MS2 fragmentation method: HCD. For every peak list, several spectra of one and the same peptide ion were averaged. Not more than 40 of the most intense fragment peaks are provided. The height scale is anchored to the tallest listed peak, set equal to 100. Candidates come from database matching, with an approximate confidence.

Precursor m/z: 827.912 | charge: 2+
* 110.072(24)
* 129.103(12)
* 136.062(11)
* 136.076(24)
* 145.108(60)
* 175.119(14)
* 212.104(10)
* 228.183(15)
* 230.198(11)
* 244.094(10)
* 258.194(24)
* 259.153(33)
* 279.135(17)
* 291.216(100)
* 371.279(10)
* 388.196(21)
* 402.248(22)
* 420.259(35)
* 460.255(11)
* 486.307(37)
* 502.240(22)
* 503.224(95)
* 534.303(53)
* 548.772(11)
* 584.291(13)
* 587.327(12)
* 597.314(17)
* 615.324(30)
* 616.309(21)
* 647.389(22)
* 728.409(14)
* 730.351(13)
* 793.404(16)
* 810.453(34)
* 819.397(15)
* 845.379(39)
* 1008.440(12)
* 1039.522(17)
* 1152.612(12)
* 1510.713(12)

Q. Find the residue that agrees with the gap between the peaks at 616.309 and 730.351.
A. They sit 114.042 apart, and that matches asparagine (N) (residue mass 114.043).

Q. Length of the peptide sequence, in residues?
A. Residues: 11.

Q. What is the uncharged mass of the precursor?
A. From (m/z − 1.00728) × 2 we get 1653.809 Da.

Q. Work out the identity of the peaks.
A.
291.216  y_1
420.259  y_2
534.303  y_3
647.389  y_4
810.453  y_5
1039.522  y_7
1152.612  y_8
259.153  b_1
388.196  b_2
503.224  b_3
616.309  b_4
730.351  b_5
845.379  b_6
1008.440  b_7
402.248  y_2-H2O
819.397  parent-NH3++
244.094  int. NE
136.076  imm. Y
145.108  whole tag

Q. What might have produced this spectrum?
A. (itraq4)-NEDINDYINEK(itraq4)
Confidence: near certain

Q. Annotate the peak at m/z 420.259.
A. The ion observed at m/z 420.259 is y_2. It represents the last 2 residues (EK), charge 1+.

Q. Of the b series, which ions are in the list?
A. b1, b2, b3, b4, b5, b6 and b7.

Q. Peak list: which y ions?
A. y1, y2, y3, y4, y5, y7 and y8.